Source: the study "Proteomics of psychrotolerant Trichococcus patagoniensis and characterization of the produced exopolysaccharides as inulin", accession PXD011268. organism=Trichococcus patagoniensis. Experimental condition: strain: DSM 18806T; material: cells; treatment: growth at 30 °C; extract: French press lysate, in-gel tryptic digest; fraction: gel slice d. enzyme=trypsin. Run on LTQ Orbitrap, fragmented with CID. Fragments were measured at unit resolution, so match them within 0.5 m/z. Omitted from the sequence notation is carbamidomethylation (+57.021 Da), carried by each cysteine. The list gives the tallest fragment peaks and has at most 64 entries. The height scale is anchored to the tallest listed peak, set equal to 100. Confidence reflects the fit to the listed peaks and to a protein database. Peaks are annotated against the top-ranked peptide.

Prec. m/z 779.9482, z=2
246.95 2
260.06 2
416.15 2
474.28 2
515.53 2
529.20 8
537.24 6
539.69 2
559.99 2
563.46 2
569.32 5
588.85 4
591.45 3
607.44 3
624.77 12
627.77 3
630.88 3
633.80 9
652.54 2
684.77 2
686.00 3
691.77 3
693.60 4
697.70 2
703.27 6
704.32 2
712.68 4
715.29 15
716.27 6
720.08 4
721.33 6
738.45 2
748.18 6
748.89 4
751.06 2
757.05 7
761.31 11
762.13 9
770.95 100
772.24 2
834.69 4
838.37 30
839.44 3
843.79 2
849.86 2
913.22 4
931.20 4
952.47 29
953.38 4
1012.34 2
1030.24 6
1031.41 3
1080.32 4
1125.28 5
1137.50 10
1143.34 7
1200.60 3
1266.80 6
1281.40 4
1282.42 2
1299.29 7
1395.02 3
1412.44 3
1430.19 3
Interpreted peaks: 260.06 (y2 +LK) | 416.15 (y4 +GV) | 529.20 (y5 +I) | 838.37 (y8 +PLV) | 952.47 (y9 +N) | 1137.50 (y11 +GK) | 569.32 (y11^2) | 633.80 (y12^2 +E) | 715.29 (y13^2 +Y) | 931.20 (b8) | 1030.24 (b9 +V) | 1143.34 (b10 +I) | 1200.60 (b11 +G) | 624.77 (y12-H2O^2) | 703.27 (b6-H2O) | 913.22 (b8-H2O) | 1012.34 (b9-H2O) | 1125.28 (b10-H2O) | 1281.40 (b12-H2O) | 770.95 (precursor-H2O^2) | 704.32 (b6-H2O M+1) | 839.44 (y8 M+1) | 953.38 (y9 M+1) | 1031.41 (b9 M+1)
Proposed sequence: EYEGKNPLVIGVLK
Chance of being right: 0.99
Calculated monoisotopic mass: 1557.8766 Da
Mass error: +3.3 ppm
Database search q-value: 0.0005
Protein's organism: Trichococcus patagoniensis
Observed mass: 1557.882 Da